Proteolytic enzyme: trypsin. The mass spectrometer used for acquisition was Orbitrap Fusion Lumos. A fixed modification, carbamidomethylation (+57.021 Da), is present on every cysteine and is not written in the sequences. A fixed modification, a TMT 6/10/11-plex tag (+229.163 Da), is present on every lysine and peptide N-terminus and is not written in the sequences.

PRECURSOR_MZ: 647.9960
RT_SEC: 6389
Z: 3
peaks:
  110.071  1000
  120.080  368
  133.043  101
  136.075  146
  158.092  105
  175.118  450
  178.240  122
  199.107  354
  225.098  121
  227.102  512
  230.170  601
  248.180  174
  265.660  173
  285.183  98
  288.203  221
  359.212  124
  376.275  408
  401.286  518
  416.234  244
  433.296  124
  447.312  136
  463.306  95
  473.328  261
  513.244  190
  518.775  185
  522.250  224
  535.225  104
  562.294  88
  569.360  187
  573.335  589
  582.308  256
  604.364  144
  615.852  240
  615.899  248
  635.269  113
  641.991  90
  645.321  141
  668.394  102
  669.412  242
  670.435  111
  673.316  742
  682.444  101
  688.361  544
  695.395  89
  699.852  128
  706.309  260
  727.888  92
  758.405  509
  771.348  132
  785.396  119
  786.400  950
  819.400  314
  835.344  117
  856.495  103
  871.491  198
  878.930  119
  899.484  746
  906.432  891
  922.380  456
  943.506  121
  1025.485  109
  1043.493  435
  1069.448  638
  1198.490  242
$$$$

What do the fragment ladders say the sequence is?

With a charge of 3+, the precursor at m/z 647.9960 amounts to 1940.966 Da as a neutral molecule.

y series | from C-terminus | start H2O + H+ (19.018):
y1 175.118: +156.100 = R
y2 288.203: +113.085 = L/I
y3 401.286: +113.083 = L/I
y5 573.335: +172.049 = a gap that may be D + G (this step gives no order)
y6 688.361: +115.026 = possibly D
y7 819.400: +131.039 = M
y8 906.432: +87.032 = S
y9 1043.493: +137.061 = H
End of the y ladder to MH+: 898.48 = residues left unassigned

b ladder from the N-terminus, baseline proton = 1.007:
b1 359.212: +358.205 = E with the terminal +229.16
b2 416.234: +57.022 = G
b4 673.316: +257.082 = a gap that may be C(+57.02) + P, or E + Q (this step gives no order)
b5 786.400: +113.084 = L/I
b6 899.484: +113.084 = L/I

Together the steps give EG<257.082>LLHSM<115.026><172.049>LLR, with each open stretch written as its mass. Each L may be isoleucine.

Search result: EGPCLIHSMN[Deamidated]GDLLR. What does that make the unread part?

257.082 Da is PC[Carbamidomethyl], whose residues add up to 257.083.
115.026 Da is N[Deamidated], whose residues add up to 115.027.
172.049 Da is GD, whose residues add up to 172.048.
Total: 1940.965 Da calculated, 1940.966 Da from the precursor.

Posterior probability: 0.99
Identified fragments:
| m/z | ion |
|---|---|
| 110.07 | immonium H |
| 133.04 | immonium C(cam) |
| 158.09 | y_1-NH3 |
| 175.12 | y_1 |
| 225.10 | int. HS |
| 230.17 | intact tag |
| 288.20 | y_2 |
| 359.21 | b_1 |
| 401.29 | y_3 |
| 416.23 | b_2 |
| 513.24 | y_9-H2O(2+) |
| 518.78 | b_7(2+) |
| 522.25 | y_9(2+) |
| 562.29 | b_8(2+) |
| 573.34 | y_5 |
| 641.99 | p-H2O(3+) |
| 645.32 | a_4 |
| 673.32 | b_4 |
| 688.36 | y_6 |
| 758.41 | a_5 |
| 771.35 | b_12(2+) |
| 786.40 | b_5 |
| 819.40 | y_7 |
| 871.49 | a_6 |
| 899.48 | b_6 |
| 906.43 | y_8 |
| 1025.49 | y_9-H2O |
| 1043.49 | y_9 |